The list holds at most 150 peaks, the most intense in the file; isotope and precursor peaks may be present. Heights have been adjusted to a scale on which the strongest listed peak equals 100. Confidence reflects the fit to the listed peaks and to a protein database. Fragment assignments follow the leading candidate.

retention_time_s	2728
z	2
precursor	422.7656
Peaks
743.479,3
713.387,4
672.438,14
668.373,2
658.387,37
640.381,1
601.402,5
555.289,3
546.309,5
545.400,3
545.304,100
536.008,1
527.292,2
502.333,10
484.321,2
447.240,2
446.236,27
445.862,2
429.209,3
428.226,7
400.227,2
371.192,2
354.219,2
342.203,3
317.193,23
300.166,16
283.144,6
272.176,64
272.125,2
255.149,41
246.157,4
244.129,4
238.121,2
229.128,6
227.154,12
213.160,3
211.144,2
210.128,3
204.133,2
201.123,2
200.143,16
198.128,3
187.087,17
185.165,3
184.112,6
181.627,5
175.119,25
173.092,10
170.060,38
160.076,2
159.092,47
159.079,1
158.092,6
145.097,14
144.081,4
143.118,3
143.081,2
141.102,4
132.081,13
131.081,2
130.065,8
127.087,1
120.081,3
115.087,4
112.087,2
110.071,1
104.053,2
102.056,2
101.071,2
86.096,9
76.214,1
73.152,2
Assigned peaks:
m/z 175.12: y_1 +R
m/z 502.33: y_4 +TLL
m/z 601.40: y_5 +V
m/z 672.44: y_6 +A
m/z 743.48: y_7 +A
m/z 173.09: b_2 +TA
m/z 244.13: b_3 +A
m/z 158.09: y_1-NH3
m/z 484.32: y_4-H2O
m/z 145.10: a_2
m/z 86.10: imm L/I
m/z 112.09: imm R-NH3
Proposed sequence: TAAVTLLR, 90%
Mods: none
Chemical formula: C37H69N11O11
Bond coverage: 5 of 7
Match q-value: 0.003
Order not shown by the fragments: T5-L7

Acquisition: Organism: Arabidopsis thaliana. Sample conditions: genotype: DCS3 overexpression (HA tag); treatment: immunoprecipitation bait DCS3 (HA tag). Proteolysis: trypsin. The instrument in this experiment was Orbitrap Fusion; ions were fragmented by HCD.